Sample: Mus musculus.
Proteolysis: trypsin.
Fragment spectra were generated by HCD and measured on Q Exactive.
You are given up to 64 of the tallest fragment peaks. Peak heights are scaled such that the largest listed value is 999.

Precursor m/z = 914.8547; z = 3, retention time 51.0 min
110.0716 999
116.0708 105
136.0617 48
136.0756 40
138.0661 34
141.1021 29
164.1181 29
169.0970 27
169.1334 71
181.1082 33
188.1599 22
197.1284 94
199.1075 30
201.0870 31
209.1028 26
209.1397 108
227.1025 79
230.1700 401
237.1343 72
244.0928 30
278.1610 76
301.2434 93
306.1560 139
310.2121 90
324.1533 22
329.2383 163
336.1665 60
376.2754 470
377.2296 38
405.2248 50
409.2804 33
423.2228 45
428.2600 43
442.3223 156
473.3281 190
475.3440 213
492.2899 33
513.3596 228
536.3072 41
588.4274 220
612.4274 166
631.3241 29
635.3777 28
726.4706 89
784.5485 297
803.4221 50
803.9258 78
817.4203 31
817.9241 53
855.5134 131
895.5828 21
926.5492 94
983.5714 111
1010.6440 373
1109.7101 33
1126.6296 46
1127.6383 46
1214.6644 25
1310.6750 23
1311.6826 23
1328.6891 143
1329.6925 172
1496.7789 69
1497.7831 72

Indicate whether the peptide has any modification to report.
Yes, specifically a TMT 6/10/11-plex tag on the N-terminus, methylation on E9 and a TMT 6/10/11-plex tag on K22.

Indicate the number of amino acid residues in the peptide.
Residue count: 22.

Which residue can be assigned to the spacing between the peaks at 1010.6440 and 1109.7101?
The residue mass of valine (V) is 99.0684, which matches the gap of 99.0661.

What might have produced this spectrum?
(tmt)-VLAVNEAGE(me)SDPAHVPEPVLVK(tmt) [0.90]

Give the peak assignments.
  110.0716 immonium H
  141.1021 PA-CO internal
  169.0970 PA internal
  169.1334 VP-CO internal
  181.1082 AH-CO internal
  197.1284 VP internal
  199.1075 PE-CO internal
  201.0870 EA internal
  209.1028 AH internal
  209.1397 HV-CO internal
  227.1025 PE internal
  230.1700 cleaved tag
  237.1343 HV internal
  244.0928 NE internal
  301.2434 a1
  306.1560 PAH internal
  310.2121 PVL internal
  324.1533 PEP internal
  329.2383 b1
  376.2754 y1
  405.2248 PAHV internal
  409.2804 PVLV internal
  423.2228 VPEP internal
  442.3223 b2
  475.3440 y2
  513.3596 b3
  536.3072 PEPVL internal
  588.4274 y3
  612.4274 b4
  635.3777 PEPVLV internal
  726.4706 b5
  784.5485 y5
  817.4203 b14 2+
  817.9241 b14 2+ iso1
  855.5134 b6
  895.5828 y6-H2O
  926.5492 b7
  983.5714 b8
  1010.6440 y7
  1109.7101 y8
  1126.6296 b9
  1127.6383 b9 iso1
  1310.6750 b11-H2O
  1311.6826 b11-H2O iso1
  1328.6891 b11
  1329.6925 b11 iso1
  1496.7789 b13
  1497.7831 b13 iso1

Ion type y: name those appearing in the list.
y1, y2, y3, y5, y7 and y8.

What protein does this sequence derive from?
Titin (Ttn, A2ASS6), residues 18978 to 18999.